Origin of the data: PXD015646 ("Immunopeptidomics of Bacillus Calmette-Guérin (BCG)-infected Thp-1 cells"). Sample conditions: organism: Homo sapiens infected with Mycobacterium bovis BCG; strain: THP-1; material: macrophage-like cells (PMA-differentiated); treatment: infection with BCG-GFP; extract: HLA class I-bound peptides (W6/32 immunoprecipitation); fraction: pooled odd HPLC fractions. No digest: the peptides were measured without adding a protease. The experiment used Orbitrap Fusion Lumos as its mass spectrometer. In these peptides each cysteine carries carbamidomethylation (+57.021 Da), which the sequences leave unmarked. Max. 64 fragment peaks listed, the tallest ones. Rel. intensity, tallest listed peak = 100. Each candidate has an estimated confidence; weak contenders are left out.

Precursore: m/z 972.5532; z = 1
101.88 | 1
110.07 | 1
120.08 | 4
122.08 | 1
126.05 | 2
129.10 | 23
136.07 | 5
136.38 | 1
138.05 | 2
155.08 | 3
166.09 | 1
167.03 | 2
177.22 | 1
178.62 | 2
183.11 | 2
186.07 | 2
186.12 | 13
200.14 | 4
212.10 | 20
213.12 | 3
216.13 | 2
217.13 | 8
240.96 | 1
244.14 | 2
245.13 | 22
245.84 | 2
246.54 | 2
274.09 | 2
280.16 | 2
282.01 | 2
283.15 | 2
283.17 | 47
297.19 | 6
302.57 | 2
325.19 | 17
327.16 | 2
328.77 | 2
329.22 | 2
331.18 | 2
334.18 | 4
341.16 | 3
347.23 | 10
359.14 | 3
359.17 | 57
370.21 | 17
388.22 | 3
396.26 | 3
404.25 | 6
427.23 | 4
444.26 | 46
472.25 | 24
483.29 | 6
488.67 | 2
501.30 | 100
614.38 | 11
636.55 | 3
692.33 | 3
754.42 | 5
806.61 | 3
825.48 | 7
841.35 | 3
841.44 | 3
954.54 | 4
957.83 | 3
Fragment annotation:
120.08 immonium F
155.08 int. PG
186.12 int. GK
212.10 int. PN
216.13 int. KS
217.13 a(2)
245.13 b(2)
283.17 int. PGK
325.19 int. PNI
329.22 y(3)-18
331.18 a(3)
347.23 y(3)
359.17 b(3)
370.21 int. PGKS
396.26 int. IPGK
404.25 y(4)
444.26 a(4)
472.25 b(4)
483.29 y(5)-18
501.30 y(5)
614.38 y(6)
754.42 b(7)
825.48 y(8)
954.54 p-18
Peptide call: FPNIPGKSL
Confidence: firm, 99%
Chemical formula: C46H73N11O12
Cleavages seen: 7 of 8
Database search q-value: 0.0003
Protein: Sphingolipid delta(4)-desaturase DES1 (DEGS1, O15121)
Residues whose order the peaks leave open: S8-L9